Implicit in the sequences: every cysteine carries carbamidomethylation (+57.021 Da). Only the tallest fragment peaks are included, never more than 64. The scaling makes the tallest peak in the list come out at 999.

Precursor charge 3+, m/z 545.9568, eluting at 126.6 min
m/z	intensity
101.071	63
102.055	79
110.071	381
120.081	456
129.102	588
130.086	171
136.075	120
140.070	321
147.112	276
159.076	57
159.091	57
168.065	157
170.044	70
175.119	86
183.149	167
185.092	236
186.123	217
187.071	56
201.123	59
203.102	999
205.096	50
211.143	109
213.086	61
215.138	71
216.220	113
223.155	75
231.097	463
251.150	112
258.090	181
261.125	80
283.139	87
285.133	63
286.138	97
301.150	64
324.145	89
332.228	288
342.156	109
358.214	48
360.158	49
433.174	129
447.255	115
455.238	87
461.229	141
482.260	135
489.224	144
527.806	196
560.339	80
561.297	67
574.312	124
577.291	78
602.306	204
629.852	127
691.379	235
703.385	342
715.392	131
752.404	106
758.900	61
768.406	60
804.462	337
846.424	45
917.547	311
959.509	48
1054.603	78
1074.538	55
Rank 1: TQ(+0.98)FGFHLIMLDGKK
Confidence in the match: confident
Molecular formula: C76H118N18O20S | Calculated mass: 1634.8490 Da | Matched intensity: 65% | Bond coverage: 10 of 13 | Precursor neutral mass: 1634.849 Da
Ions assigned: y1+ +K = 147.112, y3+ +GK = 332.228, y4+ +D = 447.255, y5+ +L = 560.339, y6+ +M = 691.379, y7+ +I = 804.462, y8+ +L = 917.547, y9+ +H = 1054.603, y9++ = 527.806, y11++ +GF = 629.852, y12++ +F = 703.385, b2+ +TQ(+0.98) = 231.097, b6++ = 360.158, y1-H2O+ = 129.102, y1-NH3+ = 130.086, y13-H2O++ = 758.900, b2-H2O+ = 213.086, a2+ = 203.102, int GK = 186.123, int FG = 205.096, int HL-CO = 223.155, int HL = 251.150, int FH = 285.133, int LDG = 286.138, int DGK = 301.150, int GFH = 342.156, int LIM = 358.214, int GFHL = 455.238, int FGFH = 489.224, H immonium = 110.071, F immonium = 120.081

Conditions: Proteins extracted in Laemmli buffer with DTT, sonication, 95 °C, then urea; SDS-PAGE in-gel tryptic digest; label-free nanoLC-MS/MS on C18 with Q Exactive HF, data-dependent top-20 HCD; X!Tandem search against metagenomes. Protease for the digest: trypsin.